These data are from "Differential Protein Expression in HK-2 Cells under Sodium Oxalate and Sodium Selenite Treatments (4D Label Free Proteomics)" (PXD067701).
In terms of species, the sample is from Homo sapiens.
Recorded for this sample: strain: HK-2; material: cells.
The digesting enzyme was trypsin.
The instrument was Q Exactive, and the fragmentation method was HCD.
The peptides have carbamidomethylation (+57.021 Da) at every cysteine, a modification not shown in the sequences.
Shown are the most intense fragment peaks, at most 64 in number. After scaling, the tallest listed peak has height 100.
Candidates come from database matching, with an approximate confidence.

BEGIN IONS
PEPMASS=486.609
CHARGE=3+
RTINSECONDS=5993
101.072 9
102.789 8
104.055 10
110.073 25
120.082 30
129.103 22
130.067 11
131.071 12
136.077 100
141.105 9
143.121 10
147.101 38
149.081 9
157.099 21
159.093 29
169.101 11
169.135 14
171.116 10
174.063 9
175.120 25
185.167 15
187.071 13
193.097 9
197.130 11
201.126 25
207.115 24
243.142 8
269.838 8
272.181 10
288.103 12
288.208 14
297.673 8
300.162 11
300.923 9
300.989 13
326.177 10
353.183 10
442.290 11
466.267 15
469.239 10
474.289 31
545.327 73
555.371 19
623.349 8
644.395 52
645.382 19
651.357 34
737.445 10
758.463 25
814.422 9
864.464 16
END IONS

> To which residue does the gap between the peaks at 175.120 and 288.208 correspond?
That is a gap of 113.088, so it matches leucine or isoleucine (L/I) (residue mass 113.084).

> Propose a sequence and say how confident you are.
SPPALQGYVAWLR
Confidence in the match: 99%

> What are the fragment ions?
101.072 [imm Q], 136.077 [imm Y], 141.105 [PA-CO internal], 143.121 [VA-CO internal], 157.099 [a2], 159.093 [imm W], 169.101 [PA internal], 171.116 [VA internal], 175.120 [y1], 288.208 [y2], 353.183 [b4], 466.267 [b5], 474.289 [y3], 545.327 [y4], 644.395 [y5], 651.357 [b7], 814.422 [b8], 864.464 [y7]